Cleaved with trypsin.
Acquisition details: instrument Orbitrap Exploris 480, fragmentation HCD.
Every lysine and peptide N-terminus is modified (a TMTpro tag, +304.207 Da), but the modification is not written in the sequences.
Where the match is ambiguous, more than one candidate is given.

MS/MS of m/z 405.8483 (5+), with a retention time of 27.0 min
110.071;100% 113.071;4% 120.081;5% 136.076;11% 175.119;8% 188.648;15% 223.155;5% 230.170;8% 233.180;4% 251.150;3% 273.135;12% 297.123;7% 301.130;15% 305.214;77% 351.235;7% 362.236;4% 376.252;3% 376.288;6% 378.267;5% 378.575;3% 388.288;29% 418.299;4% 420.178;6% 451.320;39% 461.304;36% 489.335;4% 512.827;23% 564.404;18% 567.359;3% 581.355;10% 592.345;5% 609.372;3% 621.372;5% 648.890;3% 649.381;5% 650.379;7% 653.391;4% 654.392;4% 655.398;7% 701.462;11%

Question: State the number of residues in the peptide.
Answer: Length: 9 residues.

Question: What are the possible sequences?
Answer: VGMKHYHLK
Certainty: 98%
Runners-up: none close

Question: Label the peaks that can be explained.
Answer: 451.32 is y1; 564.40 is y2; 701.46 is y3; 351.24 is y3 2+; 461.30 is b2; 592.35 is b3; 512.83 is b4 2+; 581.36 is b5 2+; 376.29 is a1; 223.16 is internal-HL-CO; 251.15 is internal-HL; 273.14 is internal-HY-CO; 301.13 is internal-HY; 621.37 is internal-GMK; 110.07 is imm. H; 136.08 is imm. Y; 305.21 is intact tag

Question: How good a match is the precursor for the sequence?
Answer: The theoretical value, m/z 405.8508, yields a relative error of -6.1 ppm.

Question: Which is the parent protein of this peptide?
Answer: Large ribosomal subunit protein uL15 (RPL27A, P46776), residues 56 to 64.

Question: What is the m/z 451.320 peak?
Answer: Assignment for m/z 451.320: y1, i.e. the last residue (K), charge 1+.

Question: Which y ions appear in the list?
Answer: y1, y2 and y3.